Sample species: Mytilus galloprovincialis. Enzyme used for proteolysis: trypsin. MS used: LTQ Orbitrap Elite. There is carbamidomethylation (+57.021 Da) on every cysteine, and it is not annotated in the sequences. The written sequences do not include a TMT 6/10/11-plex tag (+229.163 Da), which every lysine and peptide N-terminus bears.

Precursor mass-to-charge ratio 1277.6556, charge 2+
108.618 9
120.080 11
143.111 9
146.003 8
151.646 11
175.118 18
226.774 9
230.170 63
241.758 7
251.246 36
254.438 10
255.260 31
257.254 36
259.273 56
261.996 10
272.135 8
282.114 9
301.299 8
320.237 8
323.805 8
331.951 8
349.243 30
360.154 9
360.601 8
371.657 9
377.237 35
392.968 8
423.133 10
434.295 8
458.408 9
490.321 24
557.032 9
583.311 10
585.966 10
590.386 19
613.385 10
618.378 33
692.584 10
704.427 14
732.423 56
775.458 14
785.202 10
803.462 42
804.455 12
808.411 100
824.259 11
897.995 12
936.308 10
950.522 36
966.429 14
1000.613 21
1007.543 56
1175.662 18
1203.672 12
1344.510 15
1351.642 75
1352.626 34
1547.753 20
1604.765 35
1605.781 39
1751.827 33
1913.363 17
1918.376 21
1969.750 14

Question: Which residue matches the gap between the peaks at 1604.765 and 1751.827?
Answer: Observed 147.062, residue mass 147.068, matched to phenylalanine (F).

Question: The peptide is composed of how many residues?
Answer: Number of residues: 20.

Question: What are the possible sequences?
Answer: FLQNAFGPVPSPFDCFLVNR
Conf.: firm, 99%

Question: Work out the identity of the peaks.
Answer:
y1 +R 175.118
y6 808.411
y11 1351.642
y13 +PV 1547.753
y14 +G 1604.765
y15 +F 1751.827
b1 +F 377.237
b2 +L 490.321
b3 +Q 618.378
b4 +N 732.423
b5 +A 803.462
b6 +F 950.522
b7 +G 1007.543
b9 +PV 1203.672
y2-NH3 272.135
a1 349.243
a3 590.386
a4 704.427
a5 775.458
PFD internal 360.154
FDC internal 423.133
imm(F) 120.080
tag ion 230.170
y14 isotope 1605.781

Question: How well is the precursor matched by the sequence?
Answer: -2.9 ppm, based on a calculated m/z of 1277.6593.

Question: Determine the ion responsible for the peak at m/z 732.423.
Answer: mz=732.423; ion=b4; description=the first 4 residues (FLQN), charge 1+

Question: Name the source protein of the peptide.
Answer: cystathionine gamma-lyase (AM593_02859, A0A3L5TR45), residues 173 to 192.